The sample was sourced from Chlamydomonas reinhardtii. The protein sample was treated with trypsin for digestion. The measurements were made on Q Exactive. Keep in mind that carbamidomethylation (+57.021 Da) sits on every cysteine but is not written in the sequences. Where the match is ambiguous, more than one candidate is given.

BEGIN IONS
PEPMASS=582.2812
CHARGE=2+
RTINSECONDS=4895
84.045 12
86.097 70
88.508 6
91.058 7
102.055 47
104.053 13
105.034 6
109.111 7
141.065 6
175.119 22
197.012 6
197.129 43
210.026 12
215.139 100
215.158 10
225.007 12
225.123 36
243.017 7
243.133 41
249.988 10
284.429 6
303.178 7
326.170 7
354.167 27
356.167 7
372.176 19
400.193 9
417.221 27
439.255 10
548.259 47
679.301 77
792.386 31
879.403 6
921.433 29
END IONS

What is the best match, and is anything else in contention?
{"ELEIMMNQR": "99%"}

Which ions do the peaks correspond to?
215.139 (a2+), 679.301 (y5+), 86.097 (Imm-L/I), 102.055 (a1+), 548.259 (y4+), 243.133 (b2+), 225.123 (b2-H2O+), 792.386 (y6+), 921.433 (y7+), 354.167 (b3-H2O+), 417.221 (y3+), 175.119 (y1+), 372.176 (b3+), 104.053 (Imm-M), 84.045 (Imm-E-H2O), 400.193 (y3-NH3+), 303.178 (y2+)

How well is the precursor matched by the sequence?
Calc. m/z 582.2810, error +0.3 ppm.

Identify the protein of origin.
Small ribosomal subunit protein uS15c (CHLRE_17g731250v5, A0A2K3CQY8), residues 178 to 186.